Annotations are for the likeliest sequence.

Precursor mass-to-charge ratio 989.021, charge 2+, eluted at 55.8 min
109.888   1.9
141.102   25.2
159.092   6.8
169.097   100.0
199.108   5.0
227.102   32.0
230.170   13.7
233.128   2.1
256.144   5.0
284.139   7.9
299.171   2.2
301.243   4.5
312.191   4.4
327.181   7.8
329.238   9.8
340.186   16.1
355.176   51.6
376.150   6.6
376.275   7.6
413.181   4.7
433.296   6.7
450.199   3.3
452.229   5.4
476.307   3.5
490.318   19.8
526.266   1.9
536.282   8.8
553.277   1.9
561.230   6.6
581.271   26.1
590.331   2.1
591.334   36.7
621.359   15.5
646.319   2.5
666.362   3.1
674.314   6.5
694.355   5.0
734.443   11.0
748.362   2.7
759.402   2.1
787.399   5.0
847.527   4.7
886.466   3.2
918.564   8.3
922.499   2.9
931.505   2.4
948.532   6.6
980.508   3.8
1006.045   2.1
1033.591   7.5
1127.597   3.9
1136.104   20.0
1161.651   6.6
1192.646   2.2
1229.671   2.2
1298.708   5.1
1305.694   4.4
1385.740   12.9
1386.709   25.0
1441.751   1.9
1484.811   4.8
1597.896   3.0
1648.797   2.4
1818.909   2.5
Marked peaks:
- whole tag, 230.17
- a1, 301.24
- b1, 329.24
- b2, 476.31
- y4, 536.28
- b3, 591.33
- y6, 748.36
- b14++, 922.50
- precursor-NH3++, 980.51
- b9, 1229.67
- y12, 1386.71
- b11, 1441.75
- y14, 1648.80
Sequences that fit: {"(tmt)-VFDPNSILNPDVFRD": 0.90}
Mods: a TMT 6/10/11-plex tag on the N-terminus | Explained intensity: 19% | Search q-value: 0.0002 | From protein: D-lactate dehydrogenase (cytochrome) (DQK91_07970, A0A6P1ZIW2) | Precursor neutral mass: 1976.027 Da

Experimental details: This sample is of Oceanidesulfovibrio marinus origin. The sample: run type: fraction series; strain: CS1; material: cells. enzyme=trypsin. MS/MS on Q Exactive Plus, fragmentation by HCD.